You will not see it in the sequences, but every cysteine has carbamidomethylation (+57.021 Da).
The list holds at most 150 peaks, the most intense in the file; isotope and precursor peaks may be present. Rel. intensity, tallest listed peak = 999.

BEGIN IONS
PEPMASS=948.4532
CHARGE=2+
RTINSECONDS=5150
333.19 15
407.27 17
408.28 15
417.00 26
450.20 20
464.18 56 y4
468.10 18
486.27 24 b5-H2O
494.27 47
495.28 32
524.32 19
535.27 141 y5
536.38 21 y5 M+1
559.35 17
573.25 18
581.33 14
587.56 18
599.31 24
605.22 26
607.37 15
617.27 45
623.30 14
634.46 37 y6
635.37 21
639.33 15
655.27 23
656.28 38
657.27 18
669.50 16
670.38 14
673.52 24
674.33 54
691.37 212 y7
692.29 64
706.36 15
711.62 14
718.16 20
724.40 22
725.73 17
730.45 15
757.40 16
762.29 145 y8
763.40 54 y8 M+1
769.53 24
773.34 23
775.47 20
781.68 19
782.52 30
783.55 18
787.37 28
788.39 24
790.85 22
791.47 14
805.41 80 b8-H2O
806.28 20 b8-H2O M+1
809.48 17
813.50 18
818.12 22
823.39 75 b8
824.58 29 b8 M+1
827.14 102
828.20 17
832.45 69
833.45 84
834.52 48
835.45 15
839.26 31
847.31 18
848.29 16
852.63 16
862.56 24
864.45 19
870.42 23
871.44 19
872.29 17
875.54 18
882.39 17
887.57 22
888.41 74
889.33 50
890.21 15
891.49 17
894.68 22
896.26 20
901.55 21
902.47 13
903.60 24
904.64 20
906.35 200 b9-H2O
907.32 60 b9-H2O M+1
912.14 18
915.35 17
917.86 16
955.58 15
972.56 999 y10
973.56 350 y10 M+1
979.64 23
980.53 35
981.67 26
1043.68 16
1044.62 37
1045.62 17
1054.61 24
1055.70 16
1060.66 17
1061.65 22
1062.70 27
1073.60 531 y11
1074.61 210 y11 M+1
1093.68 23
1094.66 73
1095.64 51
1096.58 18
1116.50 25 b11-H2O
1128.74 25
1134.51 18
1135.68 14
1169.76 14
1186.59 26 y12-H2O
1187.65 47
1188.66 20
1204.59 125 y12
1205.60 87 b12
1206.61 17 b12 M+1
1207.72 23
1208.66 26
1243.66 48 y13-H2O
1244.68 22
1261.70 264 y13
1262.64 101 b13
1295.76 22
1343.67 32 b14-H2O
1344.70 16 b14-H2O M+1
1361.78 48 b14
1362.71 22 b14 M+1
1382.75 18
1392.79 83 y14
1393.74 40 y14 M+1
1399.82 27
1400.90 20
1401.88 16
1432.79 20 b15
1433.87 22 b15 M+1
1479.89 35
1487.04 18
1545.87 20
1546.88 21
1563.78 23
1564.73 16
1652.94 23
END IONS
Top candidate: SLDTSMGMTPLAGVAMGTR (confidence 50%) / SIDTSMGMTPLAGVAMGTR (confidence 50%)
Measured neutral mass: 1894.892 Da

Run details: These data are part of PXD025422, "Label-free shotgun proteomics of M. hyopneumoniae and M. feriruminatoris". The study covers Mesomycoplasma hyopneumoniae 232 and Mycoplasma feriruminatoris. Peptides were generated by digestion with trypsin. Spectra from LTQ Orbitrap Velos, fragmentation method CID. Fragments were measured at unit resolution, so match them within 0.5 m/z.